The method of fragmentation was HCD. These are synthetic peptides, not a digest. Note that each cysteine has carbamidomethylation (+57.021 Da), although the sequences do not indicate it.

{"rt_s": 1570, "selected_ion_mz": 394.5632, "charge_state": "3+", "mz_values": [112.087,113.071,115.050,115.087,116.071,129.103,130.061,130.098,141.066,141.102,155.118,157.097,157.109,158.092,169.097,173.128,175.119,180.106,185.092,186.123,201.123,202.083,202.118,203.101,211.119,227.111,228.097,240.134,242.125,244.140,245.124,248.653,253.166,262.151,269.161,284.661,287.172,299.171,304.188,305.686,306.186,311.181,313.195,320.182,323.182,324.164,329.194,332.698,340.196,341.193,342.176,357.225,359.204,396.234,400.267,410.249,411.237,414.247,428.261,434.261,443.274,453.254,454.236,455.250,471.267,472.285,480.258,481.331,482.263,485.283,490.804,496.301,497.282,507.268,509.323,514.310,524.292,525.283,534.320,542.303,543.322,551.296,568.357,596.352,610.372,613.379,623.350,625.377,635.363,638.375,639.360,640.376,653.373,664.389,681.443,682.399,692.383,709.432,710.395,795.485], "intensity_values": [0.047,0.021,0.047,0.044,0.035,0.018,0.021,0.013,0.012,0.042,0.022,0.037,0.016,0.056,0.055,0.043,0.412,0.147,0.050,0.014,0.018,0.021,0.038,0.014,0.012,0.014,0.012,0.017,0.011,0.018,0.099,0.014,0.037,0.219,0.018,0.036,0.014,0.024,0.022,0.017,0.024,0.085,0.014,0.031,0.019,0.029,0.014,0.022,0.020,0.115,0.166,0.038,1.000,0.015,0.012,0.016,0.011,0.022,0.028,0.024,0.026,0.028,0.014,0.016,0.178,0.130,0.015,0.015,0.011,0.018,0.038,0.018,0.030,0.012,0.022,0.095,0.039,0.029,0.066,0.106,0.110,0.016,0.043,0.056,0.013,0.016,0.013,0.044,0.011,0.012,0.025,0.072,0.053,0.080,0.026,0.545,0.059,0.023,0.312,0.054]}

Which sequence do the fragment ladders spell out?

The uncharged mass of the precursor at m/z 394.5632 (3+) is 1180.668 Da.

y series, read from the C-terminus, beginning at water plus a proton (19.018):
y1 175.119: +156.101 = R
y2 262.151: +87.032 = S
y3 359.204: +97.053 = P
y4 472.285: +113.081 = L/I
y5 543.322: +71.037 = A
y6 640.376: +97.054 = P
MH+ minus the last y ion: 541.30 = a gap of unknown composition

b series, N-terminal end first, starting from the mass of a proton (1.007):
b? 115.050: +114.043 = maybe N, or G + G
b? 202.083: +87.033 = S
b? 471.267: +269.184 = possibly L/I + R
b? 542.303: +71.036 = A
b? 639.360: +97.057 = P
b? 710.395: +71.035 = A

Together the steps give {114.043}S{269.184}APALPSR, with each open stretch written as its mass. L is written for L/I.

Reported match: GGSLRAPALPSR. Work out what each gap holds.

114.043: GG, 114.043 by calculation
269.184: LR, 269.185 by calculation
Its calculated mass is 1180.668 Da, and the precursor gives 1180.668.

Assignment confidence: 0.99
Annotation:
| m/z | ion |
|---|---|
| 359.204 | y3 |
| 682.399 | a8 |
| 175.119 | y1 |
| 710.395 | b8 |
| 262.151 | y2 |
| 471.267 | b5 |
| 342.176 | y3-NH3 |
| 180.106 | y3^2+ |
| 472.285 | y4 |
| 341.193 | y3-H2O |
| 543.322 | y5 |
| 542.303 | b6 |
| 245.124 | y2-NH3 |
| 514.310 | a6 |
| 640.376 | y6 |
| 534.320 | y10^2+ |
| 692.383 | b8-H2O |
| 158.092 | y1-NH3 |
| 169.097 | internal-AP |
| 185.092 | internal-PS |
| 115.050 | b2 |
| 112.087 | imm R-NH3 |
| 173.128 | internal-SL-CO |
| 141.102 | internal-AP-CO |
| 524.292 | b6-H2O |
| 357.225 | internal-SLR |
| 490.804 | y9^2+ |
| 157.097 | internal-PS-CO |
| 320.182 | b7^2+ |
| 525.283 | b6-NH3 |
| 453.254 | b5-H2O |
| 428.261 | internal-SLRA |
| 443.274 | a5 |
| 639.360 | b7 |
| 434.261 | y8^2+ |
| 414.247 | internal-GSLR |
| 202.083 | b3 |
| 244.140 | y2-H2O |
| 201.123 | internal-SL |
| 240.134 | internal-APA |
| 157.109 | y1-H2O |
| 396.234 | internal-RAPA |
| 454.236 | b5-NH3 |
| 623.350 | y6-NH3 |